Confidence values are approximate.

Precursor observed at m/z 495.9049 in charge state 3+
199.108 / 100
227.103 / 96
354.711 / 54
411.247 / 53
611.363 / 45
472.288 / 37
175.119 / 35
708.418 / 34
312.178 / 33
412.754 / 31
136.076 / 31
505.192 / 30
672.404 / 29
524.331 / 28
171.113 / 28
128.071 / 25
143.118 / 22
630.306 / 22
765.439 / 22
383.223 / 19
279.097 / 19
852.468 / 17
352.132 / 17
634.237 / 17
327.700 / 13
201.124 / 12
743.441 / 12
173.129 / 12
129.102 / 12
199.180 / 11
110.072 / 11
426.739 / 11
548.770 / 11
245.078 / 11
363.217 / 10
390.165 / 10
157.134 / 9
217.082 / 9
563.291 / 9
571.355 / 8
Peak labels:
175.119 → y_1 +R
312.178 → y_2 +H
411.247 → y_3 +V
524.331 → y_4 +I
611.363 → y_5 +S
708.418 → y_6 +P
354.711 → y_6++
765.439 → y_7 +G
383.223 → y_7++
852.468 → y_8 +S
426.739 → y_8++
548.770 → y_10++ +DE
630.306 → y_11++ +Y
227.103 → b_2 +[Delta:H(2)C(2)]-AE
390.165 → b_3 +Y
505.192 → b_4 +D
634.237 → b_5 +E
199.108 → a_2
173.129 → internal SI-CO
201.124 → internal SI
217.082 → internal ES
245.078 → internal DE
279.097 → internal YD
110.072 → imm(H)
136.076 → imm(Y)
Peptide matches:
1) [Delta:H(2)C(2)]-AEYDESGPSIVHR, probability 90%
Bond coverage: 11 of 12 | Taxon: Pristionchus pacificus | Residues the ladder does not order: A1-E2

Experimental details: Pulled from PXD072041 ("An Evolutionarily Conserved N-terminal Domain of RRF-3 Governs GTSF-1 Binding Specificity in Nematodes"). The study's record names Caenorhabditis briggsae and Pristionchus pacificus. The protease here was trypsin. Acquisition: HCD on Q Exactive Plus.